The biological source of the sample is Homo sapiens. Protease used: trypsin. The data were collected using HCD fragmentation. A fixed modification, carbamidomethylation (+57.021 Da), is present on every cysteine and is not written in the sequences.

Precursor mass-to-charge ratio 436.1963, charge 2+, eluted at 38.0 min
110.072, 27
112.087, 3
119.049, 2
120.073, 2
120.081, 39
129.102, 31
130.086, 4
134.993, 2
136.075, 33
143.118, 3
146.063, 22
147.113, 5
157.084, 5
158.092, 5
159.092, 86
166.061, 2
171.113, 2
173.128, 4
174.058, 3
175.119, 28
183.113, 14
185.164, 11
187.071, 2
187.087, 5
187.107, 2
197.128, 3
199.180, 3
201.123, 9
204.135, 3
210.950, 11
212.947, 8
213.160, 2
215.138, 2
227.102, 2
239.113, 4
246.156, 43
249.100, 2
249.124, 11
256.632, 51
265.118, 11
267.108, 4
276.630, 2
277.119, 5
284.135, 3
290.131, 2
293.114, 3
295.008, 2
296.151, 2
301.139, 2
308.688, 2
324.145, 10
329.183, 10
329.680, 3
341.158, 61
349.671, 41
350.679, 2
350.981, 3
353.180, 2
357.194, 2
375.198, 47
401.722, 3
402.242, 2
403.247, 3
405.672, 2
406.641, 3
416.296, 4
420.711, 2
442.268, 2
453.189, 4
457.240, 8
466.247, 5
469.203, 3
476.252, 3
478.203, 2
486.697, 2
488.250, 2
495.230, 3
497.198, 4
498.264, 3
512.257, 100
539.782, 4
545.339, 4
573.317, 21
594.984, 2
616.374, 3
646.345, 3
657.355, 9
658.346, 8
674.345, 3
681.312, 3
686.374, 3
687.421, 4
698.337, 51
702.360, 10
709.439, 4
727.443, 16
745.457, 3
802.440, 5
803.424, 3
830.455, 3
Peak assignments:
- y1, 175.119
- y2, 246.156
- y3, 375.198
- y4, 512.257
- y4(2+), 256.632
- y5, 698.337
- y5(2+), 349.671
- b1, 174.058
- b3, 497.198
- y1-NH3, 158.092
- y4-NH3, 495.230
- y5-NH3, 681.312
- y5-NH3(2+), 341.158
- a1, 146.063
- a3, 469.203
- int. HE-CO, 239.113
- int. HE-H2O, 249.100
- int. HE, 267.108
- int. WH-CO, 296.151
- int. WH, 324.145
- int. WHE, 453.189
- imm. H, 110.072
- imm. R-NH3, 112.087
- imm. W, 159.092
Top hit: [+42.0106]-MWHEAR [98%]
Modifications: acetylation on the N-terminus
Monoisotopic mass: 870.3807 Da
Organism: Homo sapiens
Observed mass: 870.378 Da
Stretches of unproven order: none